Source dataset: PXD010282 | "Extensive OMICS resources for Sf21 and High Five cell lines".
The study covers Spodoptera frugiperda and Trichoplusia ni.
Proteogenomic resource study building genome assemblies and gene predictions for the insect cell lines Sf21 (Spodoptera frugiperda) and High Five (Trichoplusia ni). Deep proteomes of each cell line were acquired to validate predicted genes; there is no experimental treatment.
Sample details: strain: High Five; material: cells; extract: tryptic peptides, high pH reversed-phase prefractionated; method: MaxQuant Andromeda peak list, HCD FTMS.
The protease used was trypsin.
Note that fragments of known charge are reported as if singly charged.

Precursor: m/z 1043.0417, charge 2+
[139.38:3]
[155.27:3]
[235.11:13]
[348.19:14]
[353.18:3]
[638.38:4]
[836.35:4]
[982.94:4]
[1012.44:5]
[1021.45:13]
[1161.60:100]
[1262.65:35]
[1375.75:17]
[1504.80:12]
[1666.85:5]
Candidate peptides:
1. SFIAYQLTPSFNNIQVSR (prob. 90%)
Modifications: none; Formula: C95H145N25O28; Calculated mass: 2084.0691 Da; Precursor mass error: -0.1 ppm; Matched intensity: 79%; Backbone bonds with an ion: 6 of 17; Observed mass: 2084.069 Da
Marked peaks: b2 = 235.11, b3 = 348.19, y10 = 1161.60, y11 = 1262.65, y12 = 1375.75, y14 = 1666.85